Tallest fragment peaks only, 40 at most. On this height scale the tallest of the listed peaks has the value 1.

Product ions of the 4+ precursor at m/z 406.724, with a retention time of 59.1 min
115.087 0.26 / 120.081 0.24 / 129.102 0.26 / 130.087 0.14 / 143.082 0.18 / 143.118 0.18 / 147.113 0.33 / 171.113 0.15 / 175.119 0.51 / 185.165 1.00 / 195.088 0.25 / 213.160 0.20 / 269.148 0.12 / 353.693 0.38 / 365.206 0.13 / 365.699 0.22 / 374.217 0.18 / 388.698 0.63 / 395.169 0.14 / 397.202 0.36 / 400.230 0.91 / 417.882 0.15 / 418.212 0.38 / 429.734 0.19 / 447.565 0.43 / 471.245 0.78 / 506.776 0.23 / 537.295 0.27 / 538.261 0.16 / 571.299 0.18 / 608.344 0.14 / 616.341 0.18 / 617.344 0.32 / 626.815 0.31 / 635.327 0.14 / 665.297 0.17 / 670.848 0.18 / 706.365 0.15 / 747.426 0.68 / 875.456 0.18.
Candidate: LVAAQEHQPLHPQR (high, 99%)
Molecular formula: C71H114N24O20; Calculated monoisotopic mass: 1622.8641 Da; Backbone bonds with an ion: 9 of 13; Observed mass: 1622.867 Da; Stretches of unproven order: L1-V2, H7-Q8, P9-L10, P12-Q13
Assignments: 185.165: a2, 400.230: y3, 471.245: y12^3+, 747.426: y6, 175.119: y1, 447.565: y11^3+, 626.815: y10-NH3^2+, 537.295: y4, 115.087: int AA-CO, 506.776: y8^2+, 213.160: b2, 429.734: y7-NH3^2+, 670.848: y11^2+, 571.299: y9^2+, 143.118: int VA-CO, 374.217: y6^2+, 143.082: int AA, 171.113: int VA, 706.365: y12^2+, 395.169: int QEH, 635.327: y10^2+, 269.148: y4^2+

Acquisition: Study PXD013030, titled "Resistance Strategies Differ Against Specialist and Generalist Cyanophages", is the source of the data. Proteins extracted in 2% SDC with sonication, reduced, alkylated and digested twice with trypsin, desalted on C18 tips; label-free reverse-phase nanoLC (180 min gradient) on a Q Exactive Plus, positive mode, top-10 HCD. The sample: organism: Synechococcus; treatment: cyanophage infection. The protease used was trypsin. Precursors were fragmented using HCD.